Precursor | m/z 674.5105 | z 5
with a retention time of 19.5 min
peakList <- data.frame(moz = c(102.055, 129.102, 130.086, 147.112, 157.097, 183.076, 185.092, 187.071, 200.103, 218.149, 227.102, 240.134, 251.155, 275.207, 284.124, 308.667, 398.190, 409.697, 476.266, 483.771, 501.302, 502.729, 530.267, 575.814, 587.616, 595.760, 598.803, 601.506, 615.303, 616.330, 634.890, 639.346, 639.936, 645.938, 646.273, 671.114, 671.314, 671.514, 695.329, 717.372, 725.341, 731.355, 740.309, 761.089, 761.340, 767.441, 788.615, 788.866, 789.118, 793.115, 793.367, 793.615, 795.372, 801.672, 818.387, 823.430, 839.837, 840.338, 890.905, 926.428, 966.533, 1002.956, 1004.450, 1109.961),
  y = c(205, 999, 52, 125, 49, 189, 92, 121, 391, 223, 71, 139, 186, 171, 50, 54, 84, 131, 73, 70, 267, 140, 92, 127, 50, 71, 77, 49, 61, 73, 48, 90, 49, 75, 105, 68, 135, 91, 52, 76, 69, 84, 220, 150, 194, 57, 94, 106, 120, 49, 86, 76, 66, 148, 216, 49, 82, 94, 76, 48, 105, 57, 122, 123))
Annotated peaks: 147.112 (y1 +K); 275.207 (y2 +K); 501.302 (y4 +PE); 251.155 (y4^2+); 616.330 (y5 +D); 308.667 (y5^2+); 731.355 (y6 +D); 818.387 (y7 +S); 409.697 (y7^2+); 1004.450 (y9 +GE); 502.729 (y9^2+); 595.760 (y11^2+ +GE); 839.837 (y16^2+); 645.938 (y18^3+ +EK); 1109.961 (y21^2+ +PAD); 740.309 (y21^3+); 801.672 (y23^3+ +PS); 200.103 (b2 +AQ); 966.533 (b9); 483.771 (b9^2+); 575.814 (b11^2+ +PS); 717.372 (b14^2+ +PAD); 129.102 (y1-H2O); 130.086 (y1-NH3); 183.076 (b2-NH3); 157.097 (int(PS-CO)); 185.092 (int(PS)); 187.071 (int(EG)); 227.102 (int(PE)); 284.124 (int(PAD)); 639.346 (int(PVKEGQ)); 102.055 (Imm-E); 646.273 (y18^3+ isotope); 840.338 (y16^2+ isotope)
Shortlist:
* AQKPVKEGQPSPADEKGNDSDGEGESDDPEKK | 0.90
Modifications: none
Precursor mass error: -3.8 ppm
Matched intensity: 67%
From protein: Vacuolar protein sorting-associated protein 4B (VPS4B, O75351)
Measured neutral mass: 3367.516 Da

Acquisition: This sample is of Homo sapiens origin. Experimental condition: method: strong cation exchange fractionation; extract: strong cation exchange peptide fraction; fraction: SCX fraction 4. The proteins were cleaved with trypsin. Fragmentation used: HCD.